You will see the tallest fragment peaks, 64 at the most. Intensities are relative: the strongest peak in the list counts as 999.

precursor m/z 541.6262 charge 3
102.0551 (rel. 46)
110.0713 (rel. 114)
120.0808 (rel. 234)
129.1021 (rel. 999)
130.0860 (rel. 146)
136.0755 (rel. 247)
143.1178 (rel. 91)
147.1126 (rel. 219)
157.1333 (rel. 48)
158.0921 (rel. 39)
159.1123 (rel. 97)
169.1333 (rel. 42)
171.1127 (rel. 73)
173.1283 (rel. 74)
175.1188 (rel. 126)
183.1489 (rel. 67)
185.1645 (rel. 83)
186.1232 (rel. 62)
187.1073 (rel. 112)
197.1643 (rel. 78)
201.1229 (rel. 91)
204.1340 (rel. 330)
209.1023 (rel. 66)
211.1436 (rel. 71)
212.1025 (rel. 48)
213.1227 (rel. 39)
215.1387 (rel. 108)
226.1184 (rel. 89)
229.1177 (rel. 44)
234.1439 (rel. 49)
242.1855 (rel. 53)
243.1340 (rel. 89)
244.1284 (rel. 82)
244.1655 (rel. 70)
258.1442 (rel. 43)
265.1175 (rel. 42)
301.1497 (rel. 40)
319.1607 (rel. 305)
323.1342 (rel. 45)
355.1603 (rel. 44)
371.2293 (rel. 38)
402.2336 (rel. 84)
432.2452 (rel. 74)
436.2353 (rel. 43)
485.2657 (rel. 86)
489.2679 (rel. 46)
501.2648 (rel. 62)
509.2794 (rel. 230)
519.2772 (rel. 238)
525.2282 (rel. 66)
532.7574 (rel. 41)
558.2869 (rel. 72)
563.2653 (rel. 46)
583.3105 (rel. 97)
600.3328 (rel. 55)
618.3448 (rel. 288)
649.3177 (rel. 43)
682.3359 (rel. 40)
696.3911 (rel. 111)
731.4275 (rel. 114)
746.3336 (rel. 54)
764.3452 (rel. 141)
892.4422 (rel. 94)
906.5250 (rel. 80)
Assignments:
y1 +K 147.1126
y2 +G 204.1340
y3 +N[+0.9840] 319.1607
y4 +L 432.2452
y5 +S 519.2772
y6 +V 618.3448
y7 +I 731.4275
b2 +KI 242.1855
b3 +E 371.2293
b5 +YD 649.3177
b6 +D 764.3452
b7 +K 892.4422
y1-H2O 129.1021
y1-NH3 130.0860
y2-H2O 186.1232
y2-NH3 187.1073
y3-H2O 301.1497
y5-H2O 501.2648
y6-H2O 600.3328
y12-H2O++ 682.3359
b6-H2O 746.3336
immonium E 102.0551
immonium Y 136.0755
Sequence: KIEYDDKIVSLN[+0.9840]GK
Reliability: almost certain
Modifications: deamidation on N12; Elemental formula: C72H119N17O25; Precursor mass error: +0.3 ppm; Bond coverage: 11 of 13; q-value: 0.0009; Precursor neutral mass: 1621.857 Da; Order taken from the database: K1-I2, Y4-D5

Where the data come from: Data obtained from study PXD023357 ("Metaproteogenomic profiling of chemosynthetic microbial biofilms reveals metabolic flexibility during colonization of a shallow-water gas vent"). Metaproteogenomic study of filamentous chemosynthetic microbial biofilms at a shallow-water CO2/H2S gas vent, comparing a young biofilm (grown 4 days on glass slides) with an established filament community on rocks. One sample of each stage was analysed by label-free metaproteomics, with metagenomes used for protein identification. Protein cleavage by trypsin.